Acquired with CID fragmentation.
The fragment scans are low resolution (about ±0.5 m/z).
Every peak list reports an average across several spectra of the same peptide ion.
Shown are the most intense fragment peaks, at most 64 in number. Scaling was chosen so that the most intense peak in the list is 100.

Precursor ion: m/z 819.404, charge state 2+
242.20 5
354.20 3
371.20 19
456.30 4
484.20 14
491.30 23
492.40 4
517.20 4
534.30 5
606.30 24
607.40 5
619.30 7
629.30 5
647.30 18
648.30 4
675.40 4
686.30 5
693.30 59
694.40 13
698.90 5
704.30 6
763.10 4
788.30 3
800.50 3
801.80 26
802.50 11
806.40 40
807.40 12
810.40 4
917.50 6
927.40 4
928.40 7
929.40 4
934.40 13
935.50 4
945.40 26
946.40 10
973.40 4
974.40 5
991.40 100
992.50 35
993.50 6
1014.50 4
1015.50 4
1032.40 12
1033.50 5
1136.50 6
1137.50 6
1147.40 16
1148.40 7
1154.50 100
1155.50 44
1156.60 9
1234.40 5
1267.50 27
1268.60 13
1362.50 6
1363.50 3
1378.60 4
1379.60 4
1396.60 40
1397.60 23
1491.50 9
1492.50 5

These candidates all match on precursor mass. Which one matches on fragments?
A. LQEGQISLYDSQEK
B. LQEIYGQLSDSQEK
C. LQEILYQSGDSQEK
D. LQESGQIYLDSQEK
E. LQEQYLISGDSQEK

Final answer: B, LQEIYGQLSDSQEK. Counting the matched b and y ions gives 13 for A, 22 for B, 15 for C, 13 for D and 13 for E.

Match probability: 0.99
Annotated peaks: 242.20 b2; 354.20 b3-NH3; 371.20 b3; 456.30 a4; 484.20 b4; 491.30 y4; 492.40 y4 isotope; 606.30 y5; 607.40 y5 isotope; 619.30 a5; 629.30 b5-H2O; 647.30 b5; 648.30 b5 isotope; 686.30 b6-H2O; 693.30 y6; 694.40 y6 isotope; 698.90 y12²⁺; 704.30 b6; 763.10 y13²⁺; 788.30 y7-H2O; 806.40 y7; 807.40 y7 isotope; 810.40 p-H2O²⁺; 927.40 b8-H2O; 928.40 b8-NH3; 929.40 b8-NH3 isotope; 934.40 y8; 935.50 y8 isotope; 945.40 b8; 946.40 b8 isotope; 973.40 y9-H2O; 974.40 y9-NH3; 991.40 y9; 992.50 y9 isotope; 1014.50 b9-H2O; 1032.40 b9; 1033.50 b9 isotope; 1136.50 y10-H2O; 1137.50 y10-NH3; 1147.40 b10; 1148.40 b10 isotope; 1154.50 y10; 1155.50 y10 isotope; 1234.40 b11; 1267.50 y11; 1268.60 y11 isotope; 1362.50 b12; 1363.50 b12 isotope; 1378.60 y12-H2O; 1396.60 y12; 1397.60 y12 isotope; 1491.50 b13; 1492.50 b13 isotope